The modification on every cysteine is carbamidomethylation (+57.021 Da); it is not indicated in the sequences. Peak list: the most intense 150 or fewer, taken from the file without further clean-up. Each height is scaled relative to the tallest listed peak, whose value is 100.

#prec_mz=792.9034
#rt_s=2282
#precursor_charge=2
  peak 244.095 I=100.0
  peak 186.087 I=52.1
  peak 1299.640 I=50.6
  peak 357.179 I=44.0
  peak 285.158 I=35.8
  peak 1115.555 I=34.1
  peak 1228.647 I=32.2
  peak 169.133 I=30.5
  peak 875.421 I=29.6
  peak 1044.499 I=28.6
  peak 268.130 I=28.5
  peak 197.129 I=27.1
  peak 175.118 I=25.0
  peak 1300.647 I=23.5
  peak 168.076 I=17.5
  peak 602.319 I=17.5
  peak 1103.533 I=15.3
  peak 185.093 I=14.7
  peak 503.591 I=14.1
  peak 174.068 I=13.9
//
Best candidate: DQILAANAEDLNAAR [90%]
Modifications: none; Monoisotopic mass: 1583.7903 Da; Error: +1.2 ppm; Share of listed intensity explained: 50%; Bonds covered: 5 of 14; Protein match: Gamma-glutamyl phosphate reductase (proA, P9WHV1); Measured neutral mass: 1583.792 Da; Order not fixed by the main ion series: D1-Q2, A6-A14
Fragment annotation:
- y1, 175.118
- y10, 1044.499
- y11, 1115.555
- y12, 1228.647
- b2, 244.095
- b3, 357.179
- internal-AN, 186.087

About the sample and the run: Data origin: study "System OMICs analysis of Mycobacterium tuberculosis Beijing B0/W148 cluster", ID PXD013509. The material is from Mycobacterium tuberculosis. Sample conditions: material: cells; medium: Middlebrook 7H9 with OADC; extract: whole-cell lysate, in-gel trypsin digest. Proteolysis was carried out with trypsin. Instrument of acquisition: Q Exactive.